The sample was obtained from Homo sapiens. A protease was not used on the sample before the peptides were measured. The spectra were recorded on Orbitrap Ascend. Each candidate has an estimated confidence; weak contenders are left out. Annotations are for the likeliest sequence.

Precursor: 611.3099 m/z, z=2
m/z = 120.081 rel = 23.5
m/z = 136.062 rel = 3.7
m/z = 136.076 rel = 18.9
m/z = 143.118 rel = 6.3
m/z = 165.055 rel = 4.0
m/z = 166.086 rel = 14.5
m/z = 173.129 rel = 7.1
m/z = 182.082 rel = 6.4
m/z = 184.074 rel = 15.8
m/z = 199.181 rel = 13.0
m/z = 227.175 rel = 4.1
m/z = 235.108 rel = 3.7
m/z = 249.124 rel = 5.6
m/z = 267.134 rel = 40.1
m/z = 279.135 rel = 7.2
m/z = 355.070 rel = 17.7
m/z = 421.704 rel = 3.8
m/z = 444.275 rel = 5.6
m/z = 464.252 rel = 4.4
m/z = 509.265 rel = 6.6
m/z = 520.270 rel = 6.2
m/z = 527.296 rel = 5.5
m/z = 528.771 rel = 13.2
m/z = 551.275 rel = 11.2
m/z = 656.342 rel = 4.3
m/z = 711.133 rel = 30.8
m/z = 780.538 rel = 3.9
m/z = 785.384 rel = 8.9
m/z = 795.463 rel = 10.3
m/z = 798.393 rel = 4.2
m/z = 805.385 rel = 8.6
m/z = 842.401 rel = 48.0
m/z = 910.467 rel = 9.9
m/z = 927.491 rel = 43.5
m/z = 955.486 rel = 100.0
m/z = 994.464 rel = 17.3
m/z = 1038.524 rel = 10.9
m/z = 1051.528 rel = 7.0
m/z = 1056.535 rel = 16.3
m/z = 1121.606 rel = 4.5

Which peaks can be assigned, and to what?
166.086 y1; 267.134 y2; 527.296 b4; 656.342 b5; 785.384 b6; 842.401 b7; 421.704 b7²⁺; 955.486 b8; 1056.535 b9; 528.771 b9²⁺; 249.124 y2-H2O; 1038.524 b9-H2O; 927.491 a8; 120.081 imm. F

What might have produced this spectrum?
RQLEEEGITF (0.99)

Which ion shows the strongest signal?
m/z 955.486 is b8: the first 8 residues (RQLEEEGI), charge 1+.

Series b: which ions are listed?
b4, b5, b6, b7, b8 and b9.

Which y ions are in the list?
y1 and y2.

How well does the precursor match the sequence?
Calculated m/z 611.3091 implies an error of +1.3 ppm.